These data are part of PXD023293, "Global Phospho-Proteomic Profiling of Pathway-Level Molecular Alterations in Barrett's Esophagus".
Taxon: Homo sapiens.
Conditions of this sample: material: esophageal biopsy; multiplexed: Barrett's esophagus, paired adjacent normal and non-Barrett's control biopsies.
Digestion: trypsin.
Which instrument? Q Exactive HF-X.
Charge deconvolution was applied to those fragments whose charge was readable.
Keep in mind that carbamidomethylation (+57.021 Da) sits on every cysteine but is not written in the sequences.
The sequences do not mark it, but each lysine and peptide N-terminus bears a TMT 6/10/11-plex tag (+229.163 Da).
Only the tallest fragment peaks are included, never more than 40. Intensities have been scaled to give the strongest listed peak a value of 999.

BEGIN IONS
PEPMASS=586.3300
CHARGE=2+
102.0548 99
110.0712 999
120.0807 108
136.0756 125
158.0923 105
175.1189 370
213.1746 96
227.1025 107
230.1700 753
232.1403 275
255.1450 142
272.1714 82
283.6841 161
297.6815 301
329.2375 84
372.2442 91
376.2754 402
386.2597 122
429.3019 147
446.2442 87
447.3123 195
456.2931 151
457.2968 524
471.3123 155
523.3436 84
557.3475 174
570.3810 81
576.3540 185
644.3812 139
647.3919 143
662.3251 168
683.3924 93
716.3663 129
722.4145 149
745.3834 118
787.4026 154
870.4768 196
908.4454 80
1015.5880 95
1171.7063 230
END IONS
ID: DIEEAIPR [90%]
Monoisotopic mass: 1170.6447 Da
Precursor mass error: +0.6 ppm
Explained intensity: 25%
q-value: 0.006
Taxon: Homo sapiens
Residues the ladder does not order: D1-E4
Fragment assignments: immonium E (102.0548); y1-NH3 (158.0923); y1 (175.1189); intact tag (230.1700); y2-NH3 (255.1450); y2 (272.1714); y4 (456.2931); b4 (716.3663); b5 (787.4026)